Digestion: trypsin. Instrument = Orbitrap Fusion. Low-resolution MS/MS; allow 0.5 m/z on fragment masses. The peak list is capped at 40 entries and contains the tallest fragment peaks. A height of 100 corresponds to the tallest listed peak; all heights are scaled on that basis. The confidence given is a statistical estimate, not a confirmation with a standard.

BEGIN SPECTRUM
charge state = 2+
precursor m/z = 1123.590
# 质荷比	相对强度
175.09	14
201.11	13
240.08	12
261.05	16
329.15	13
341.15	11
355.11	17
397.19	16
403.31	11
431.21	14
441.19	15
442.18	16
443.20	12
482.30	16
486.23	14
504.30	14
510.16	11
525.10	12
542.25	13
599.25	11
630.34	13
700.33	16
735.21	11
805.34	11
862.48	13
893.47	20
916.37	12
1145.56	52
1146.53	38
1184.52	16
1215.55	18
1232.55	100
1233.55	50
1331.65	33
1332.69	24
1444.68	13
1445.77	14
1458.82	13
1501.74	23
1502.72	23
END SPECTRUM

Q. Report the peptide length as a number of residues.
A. 19 residues.

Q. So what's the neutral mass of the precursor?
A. It comes to 2245.165 Da, via (m/z − 1.00728) × 2.

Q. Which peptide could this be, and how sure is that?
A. FLQQDLGLVSPWGNFLQQR (0.98)

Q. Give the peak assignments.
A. 175.09 is y1+, 261.05 is b2+, 431.21 is y3+, 805.34 is y6+, 862.48 is y7+, 1145.56 is y9+, 1146.53 is y9+ isotope, 1215.55 is y10-NH3+, 1232.55 is y10+, 1233.55 is y10+ isotope, 1331.65 is y11+, 1332.69 is y11+ isotope, 1444.68 is y12+, 1445.77 is y12+ isotope, 1501.74 is y13+, 1502.72 is y13+ isotope

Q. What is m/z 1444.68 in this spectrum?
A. The peak at m/z 1444.68 belongs to y12+, i.e. the last 12 residues (LVSPWGNFLQQR), charge 1+.

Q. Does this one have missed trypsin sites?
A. None were missed.

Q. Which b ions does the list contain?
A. b2.

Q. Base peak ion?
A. mz=1232.55; ion=y10+; description=the last 10 residues (SPWGNFLQQR), charge 1+